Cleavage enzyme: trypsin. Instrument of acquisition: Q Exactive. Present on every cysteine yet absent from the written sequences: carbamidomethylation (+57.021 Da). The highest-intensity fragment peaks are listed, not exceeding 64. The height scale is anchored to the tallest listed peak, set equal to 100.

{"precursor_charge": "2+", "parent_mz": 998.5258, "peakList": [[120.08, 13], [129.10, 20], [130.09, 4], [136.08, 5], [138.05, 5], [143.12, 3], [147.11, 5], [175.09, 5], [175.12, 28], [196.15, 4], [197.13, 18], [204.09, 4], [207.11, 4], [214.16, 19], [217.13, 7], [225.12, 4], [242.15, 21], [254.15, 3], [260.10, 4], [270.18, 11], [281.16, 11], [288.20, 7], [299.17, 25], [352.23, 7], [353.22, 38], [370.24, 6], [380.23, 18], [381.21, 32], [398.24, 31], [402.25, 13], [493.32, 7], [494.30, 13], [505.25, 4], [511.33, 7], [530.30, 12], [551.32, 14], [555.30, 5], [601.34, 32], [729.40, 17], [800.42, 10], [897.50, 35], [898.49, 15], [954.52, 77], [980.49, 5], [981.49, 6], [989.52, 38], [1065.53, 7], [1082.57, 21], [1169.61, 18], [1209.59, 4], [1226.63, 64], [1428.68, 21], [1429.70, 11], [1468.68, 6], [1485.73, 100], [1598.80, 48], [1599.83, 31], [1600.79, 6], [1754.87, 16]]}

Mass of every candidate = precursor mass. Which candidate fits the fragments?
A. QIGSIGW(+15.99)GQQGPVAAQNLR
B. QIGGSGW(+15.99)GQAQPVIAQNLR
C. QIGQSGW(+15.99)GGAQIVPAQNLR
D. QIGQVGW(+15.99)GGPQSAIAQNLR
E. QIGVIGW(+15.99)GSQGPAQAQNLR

E; QIGVIGW(+15.99)GSQGPAQAQNLR. The b and y ions that match come to 8 for A, 8 for B, 8 for C, 8 for D and 20 for E.

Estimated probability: 90%
Ions assigned: 1485.73: y14 | 954.52: y9 | 1226.63: y12 | 1598.80: y15 | 989.52: precursor-H2O++ | 897.50: y8 | 381.21: b4-NH3 | 601.34: y5 | 398.24: b4 | 175.12: y1 | 299.17: b3 | 1082.57: y10 | 242.15: b2 | 1428.68: y13 | 214.16: a2 | 380.23: b4-H2O | 1169.61: y11 | 729.40: y6 | 1754.87: y17 | 551.32: b6-NH3 | 402.25: y3 | 494.30: b5-NH3 | 530.30: y4 | 281.16: b3-H2O | 270.18: internal IGV | 800.42: y7 | 511.33: b5 | 493.32: b5-H2O | 288.20: y2 | 1065.53: y10-NH3 | 1468.68: y14-NH3 | 370.24: a4 | 1209.59: y12-NH3 | 260.10: internal GW(+15.99) | 225.12: b2-NH3